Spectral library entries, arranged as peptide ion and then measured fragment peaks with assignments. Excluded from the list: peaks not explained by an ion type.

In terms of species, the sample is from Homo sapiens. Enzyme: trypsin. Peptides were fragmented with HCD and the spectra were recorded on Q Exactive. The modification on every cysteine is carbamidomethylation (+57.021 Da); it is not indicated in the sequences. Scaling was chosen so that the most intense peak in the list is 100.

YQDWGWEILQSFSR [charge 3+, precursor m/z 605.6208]
136.075 / 100 <imm. Y>
159.091 / 63 <imm. W>
175.119 / 44 <y1>
245.125 / 13 <y2-NH3>
303.651 / 12 <y5-H2O++>
407.155 / 9 <b3>
409.218 / 14 <y3>
496.251 / 62 <y4>
624.308 / 92 <y5>
737.391 / 79 <y6>
850.480 / 28 <y7>
965.373 / 11 <b7>
P(correct): 0.99

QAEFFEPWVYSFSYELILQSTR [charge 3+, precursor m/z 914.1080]
242.150 / 14 <int. LQ>
243.132 / 13 <int. EL>
256.144 / 19 <int. PW-CO>
277.118 / 18 <int. EF>
284.138 / 22 <int. PW>
293.115 / 16 <int. YE>
311.138 / 12 <b3-H2O>
329.143 / 15 <b3>
363.198 / 23 <y3>
491.256 / 74 <y4>
604.343 / 100 <y5>
717.435 / 41 <y6>
734.308 / 19 <b6-H2O>
752.332 / 13 <b6>
830.511 / 44 <y7>
959.546 / 21 <y8>
1122.608 / 46 <y9>
1209.665 / 64 <y10>
1356.704 / 21 <y11>
1443.733 / 25 <y12>
1606.816 / 26 <y13>
P(correct): 0.90